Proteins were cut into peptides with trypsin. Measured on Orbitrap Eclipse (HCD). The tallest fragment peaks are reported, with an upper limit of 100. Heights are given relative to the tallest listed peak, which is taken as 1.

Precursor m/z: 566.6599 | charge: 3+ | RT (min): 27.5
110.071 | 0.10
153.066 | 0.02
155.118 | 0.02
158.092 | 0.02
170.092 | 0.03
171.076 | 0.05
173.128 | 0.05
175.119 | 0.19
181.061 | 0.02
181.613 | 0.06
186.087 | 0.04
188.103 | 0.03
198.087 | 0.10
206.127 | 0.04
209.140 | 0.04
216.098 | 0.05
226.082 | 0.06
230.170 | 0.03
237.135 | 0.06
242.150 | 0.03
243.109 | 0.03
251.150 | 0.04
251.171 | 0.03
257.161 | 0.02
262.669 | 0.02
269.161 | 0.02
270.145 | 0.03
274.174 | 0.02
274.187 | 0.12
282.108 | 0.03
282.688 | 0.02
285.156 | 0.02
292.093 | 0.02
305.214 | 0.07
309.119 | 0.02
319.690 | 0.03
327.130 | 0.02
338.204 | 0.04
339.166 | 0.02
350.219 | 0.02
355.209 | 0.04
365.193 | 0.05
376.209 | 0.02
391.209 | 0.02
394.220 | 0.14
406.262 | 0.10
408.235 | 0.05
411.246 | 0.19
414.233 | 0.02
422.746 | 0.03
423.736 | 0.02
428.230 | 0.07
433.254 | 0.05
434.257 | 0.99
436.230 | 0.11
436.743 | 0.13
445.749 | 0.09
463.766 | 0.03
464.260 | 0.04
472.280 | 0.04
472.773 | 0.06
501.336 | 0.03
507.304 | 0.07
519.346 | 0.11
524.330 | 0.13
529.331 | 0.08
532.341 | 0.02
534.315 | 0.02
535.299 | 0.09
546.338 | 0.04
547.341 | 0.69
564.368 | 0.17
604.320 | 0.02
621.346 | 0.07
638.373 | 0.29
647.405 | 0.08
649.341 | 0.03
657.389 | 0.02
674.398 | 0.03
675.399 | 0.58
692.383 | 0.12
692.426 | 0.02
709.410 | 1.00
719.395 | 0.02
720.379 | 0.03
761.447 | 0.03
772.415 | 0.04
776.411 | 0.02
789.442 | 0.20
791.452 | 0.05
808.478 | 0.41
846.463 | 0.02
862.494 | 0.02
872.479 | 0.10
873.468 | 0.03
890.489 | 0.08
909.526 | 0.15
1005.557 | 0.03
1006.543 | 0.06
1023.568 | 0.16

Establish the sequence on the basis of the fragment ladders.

The precursor sits at m/z 566.6599 with charge 3+, so the neutral mass is 1696.958 Da.

With water plus a proton (19.018) as the starting point, the y ladder from the C-terminus reads:
y1 175.119: +156.101 = R
y2 274.187: +99.068 = V
y3 411.246: +137.059 = H
y4 524.330: +113.084 = L/I
y5 638.373: +114.043 = N
y6 709.410: +71.037 = A
y7 808.478: +99.068 = V
y8 909.526: +101.048 = T
y9 1023.568: +114.042 = N
Interval from the last y ion to the full peptide (MH+): 674.40 = a stretch that the mass alone does not identify

From a start of one proton (1.007), the b ions read from the N-terminal end:
b1 434.257: +433.250 = E with the terminal +304.21
b2 547.341: +113.084 = L/I
b3 675.399: +128.058 = Q
b4 789.442: +114.043 = N
b5 890.489: +101.047 = T

[+304.2071]-ELQNTVANLHVR is the matched peptide, and its calculated mass is 1696.955 Da. Caveat: nothing in these steps tells L from I.

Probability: 99%
Peak labels: 175.119 y1, 274.187 y2, 411.246 y3, 206.127 y3++, 524.330 y4, 262.669 y4++, 638.373 y5, 319.690 y5++, 709.410 y6, 355.209 y6++, 808.478 y7, 909.526 y8, 1023.568 y9, 434.257 b1, 547.341 b2, 675.399 b3, 789.442 b4, 890.489 b5, 158.092 y1-NH3, 257.161 y2-NH3, 394.220 y3-NH3, 507.304 y4-NH3, 621.346 y5-NH3, 692.383 y6-NH3, 791.452 y7-NH3, 1005.557 y9-H2O, 1006.543 y9-NH3, 529.331 b2-H2O, 657.389 b3-H2O, 772.415 b4-NH3, 872.479 b5-H2O, 873.468 b5-NH3, 406.262 a1, 519.346 a2, 647.405 a3, 761.447 a4, 862.494 a5, 186.087 int. AN, 188.103 int. NT-CO, 198.087 int. NT-H2O, 209.140 int. HV-CO, 216.098 int. NT, 237.135 int. HV, 242.150 int. LQ, 243.109 int. QN, 251.150 int. LH, 285.156 int. VAN, 350.219 int. LHV, 365.193 int. NLH, 436.230 int. ANLH, 464.260 int. NLHV, 110.071 immonium H, 305.214 intact tag